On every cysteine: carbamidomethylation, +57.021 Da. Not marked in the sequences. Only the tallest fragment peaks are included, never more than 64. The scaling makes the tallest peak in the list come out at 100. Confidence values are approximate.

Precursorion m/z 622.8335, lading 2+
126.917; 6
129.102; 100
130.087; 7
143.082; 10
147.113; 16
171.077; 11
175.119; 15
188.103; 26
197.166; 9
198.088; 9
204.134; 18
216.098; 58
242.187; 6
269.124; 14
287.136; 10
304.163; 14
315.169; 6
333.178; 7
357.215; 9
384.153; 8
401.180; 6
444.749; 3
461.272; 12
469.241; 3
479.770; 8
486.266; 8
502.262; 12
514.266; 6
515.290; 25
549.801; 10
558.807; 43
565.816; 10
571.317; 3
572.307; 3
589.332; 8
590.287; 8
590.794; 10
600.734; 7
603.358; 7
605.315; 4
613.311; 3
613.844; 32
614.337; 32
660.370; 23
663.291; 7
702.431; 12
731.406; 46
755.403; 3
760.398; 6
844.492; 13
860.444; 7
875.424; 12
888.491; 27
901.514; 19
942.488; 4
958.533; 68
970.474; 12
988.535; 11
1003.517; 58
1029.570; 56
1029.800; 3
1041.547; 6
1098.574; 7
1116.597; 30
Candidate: NTAGGIAAQKEGK
Confidence: 0.99
Modified residues: none
Molecular formula: C51H89N17O19
Calculated mass: 1243.6521 Da
Intensity explained: 57%
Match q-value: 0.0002
Neutral mass: 1243.652 Da
Residues the ladder does not order: none
Annotation: 129.102 [y1-H2O+], 130.087 [y1-NH3+], 143.082 [internal AA], 147.113 [y1+], 188.103 [a2+], 198.088 [b2-H2O+], 204.134 [y2+], 216.098 [b2+], 269.124 [b3-H2O+], 287.136 [b3+], 315.169 [y3-H2O+], 333.178 [y3+], 384.153 [b5-NH3+], 401.180 [b5+], 461.272 [y4+], 479.770 [y10++], 486.266 [a6+], 514.266 [b6+], 515.290 [y11++], 565.816 [y12++], 571.317 [y5-H2O+], 572.307 [y5-NH3+], 589.332 [y5+], 660.370 [y6+], 731.406 [y7+], 844.492 [y8+], 901.514 [y9+], 958.533 [y10+], 1029.570 [y11+]
Further peaks fit a co-eluting peptide: KIDGEVQTARK/2 at m/z 622.85, with 242.187 [b2+], 357.215 [b3+], 603.358 [y5+], 702.431 [y6+], 888.491 [y8+], 942.488 [b9+], 1003.517 [y9+], 1116.597 [y10+]

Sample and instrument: The sample was digested using trypsin. How were the ions fragmented? By HCD.